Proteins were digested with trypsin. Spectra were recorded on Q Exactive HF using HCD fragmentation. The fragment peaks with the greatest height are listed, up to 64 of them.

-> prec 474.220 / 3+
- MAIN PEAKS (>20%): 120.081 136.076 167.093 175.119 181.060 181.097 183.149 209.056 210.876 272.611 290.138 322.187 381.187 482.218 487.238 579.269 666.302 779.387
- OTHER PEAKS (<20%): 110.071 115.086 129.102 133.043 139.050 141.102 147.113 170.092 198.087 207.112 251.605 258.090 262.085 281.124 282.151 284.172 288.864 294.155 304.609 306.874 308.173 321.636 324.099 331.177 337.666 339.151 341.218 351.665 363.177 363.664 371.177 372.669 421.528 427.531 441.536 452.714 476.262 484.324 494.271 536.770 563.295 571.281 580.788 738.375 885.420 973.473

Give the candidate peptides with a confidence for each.
NM[Oxidation]SVH[Carbamidomethyl]LSPC[Carbamidomethyl]FR (0.90)

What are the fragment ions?
579.269 y4, 666.302 y5, 487.238 y7 2+, 779.387 y6, 120.081 immonium F, 482.218 y3, 290.138 y4 2+, 322.187 y2, 175.119 y1, 381.187 y6-H2O 2+, 536.770 y8 2+, 110.071 immonium H, 494.271 internal SVH[Carbamidomethyl]L, 133.043 immonium C(cam), 198.087 b2-CH4SO, 571.281 y9-H2O 2+, 258.090 internal PC[Carbamidomethyl], 973.473 y7, 262.085 b2, 321.636 b5 2+, 294.155 internal VH[Carbamidomethyl], 308.173 internal H[Carbamidomethyl]L

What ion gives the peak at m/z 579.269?
That peak, m/z 579.269, is y4: the last 4 residues (PCFR), charge 1+.

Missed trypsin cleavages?
There are none.